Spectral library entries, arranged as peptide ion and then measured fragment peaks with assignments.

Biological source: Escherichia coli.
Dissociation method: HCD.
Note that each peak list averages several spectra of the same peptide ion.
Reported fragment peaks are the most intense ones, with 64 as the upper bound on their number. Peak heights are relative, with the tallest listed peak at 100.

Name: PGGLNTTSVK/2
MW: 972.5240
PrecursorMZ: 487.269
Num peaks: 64
120.081 10
127.087 13 a2
129.103 20 y1-18
130.087 19 y1-17
131.081 8
136.076 16
143.082 7
147.113 21 y1
155.082 20 b2
156.076 13
157.134 10
159.077 19
169.134 25
171.077 6
175.119 15
183.113 9
185.129 8
185.165 8
189.087 23
199.072 12
201.124 11
212.103 20 b3
213.100 8
213.160 7
215.139 5
216.098 5
217.082 63
217.136 19
243.099 6
245.132 7
246.181 5 y2
254.150 14
268.093 8
270.109 7
272.127 5
272.161 9
276.065 9
285.143 6
286.103 100
294.109 8
297.192 11
304.115 37
304.161 21
312.158 6
329.146 20
333.214 9 y3
339.129 14
341.183 6
357.141 66
373.129 7
375.151 12
387.162 20
434.261 8 y4
470.223 5
472.195 5
516.240 7
535.310 7 y5
589.333 7
617.287 6
649.353 12 y6
712.363 5
730.374 16
819.459 12 y8
876.480 42 y9
Confidence: 0.99